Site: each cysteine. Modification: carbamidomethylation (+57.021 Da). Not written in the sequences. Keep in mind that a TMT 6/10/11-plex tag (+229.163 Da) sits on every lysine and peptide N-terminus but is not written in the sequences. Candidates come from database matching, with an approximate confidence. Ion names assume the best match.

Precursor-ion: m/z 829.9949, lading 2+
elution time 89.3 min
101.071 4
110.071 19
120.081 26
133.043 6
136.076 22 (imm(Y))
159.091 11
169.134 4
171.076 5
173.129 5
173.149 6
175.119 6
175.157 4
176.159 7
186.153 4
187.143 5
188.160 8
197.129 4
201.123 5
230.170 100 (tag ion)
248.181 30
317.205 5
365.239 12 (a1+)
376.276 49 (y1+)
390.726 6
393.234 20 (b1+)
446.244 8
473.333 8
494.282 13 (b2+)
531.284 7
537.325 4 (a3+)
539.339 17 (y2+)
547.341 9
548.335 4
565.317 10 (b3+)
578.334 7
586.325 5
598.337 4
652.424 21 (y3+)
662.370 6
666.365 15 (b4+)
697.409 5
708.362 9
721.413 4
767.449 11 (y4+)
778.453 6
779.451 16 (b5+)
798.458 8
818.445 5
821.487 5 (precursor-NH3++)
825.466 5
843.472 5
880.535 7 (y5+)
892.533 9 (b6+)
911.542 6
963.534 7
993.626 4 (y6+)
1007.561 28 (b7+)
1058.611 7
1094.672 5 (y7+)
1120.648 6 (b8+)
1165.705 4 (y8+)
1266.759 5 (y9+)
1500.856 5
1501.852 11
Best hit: YTATLLDIYK (very high)
Mods: only the fixed ones
Formula: C73[13C]8H129N13[15N]2O21
Error: +3.4 ppm
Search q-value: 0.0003
Source protein: Complement component 5 (C5, A0A0F6QMJ3)
Position in protein: 1575-1584
Taxon: Bos taurus
Neutral mass: 1657.975 Da

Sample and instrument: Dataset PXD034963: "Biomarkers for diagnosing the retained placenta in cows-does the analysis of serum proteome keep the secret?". Species of origin: Bos taurus. The study asked whether the serum proteome of dairy cows reveals biomarkers of retained placenta. Serum collected 12-24 h after calving from 9 cows with retained placenta and 6 with physiologic puerperium was compared by TMT-labelled LC-MS/MS, with each run holding five samples plus a pooled internal standard. Proteolytic enzyme: trypsin. Instrument: Q Exactive.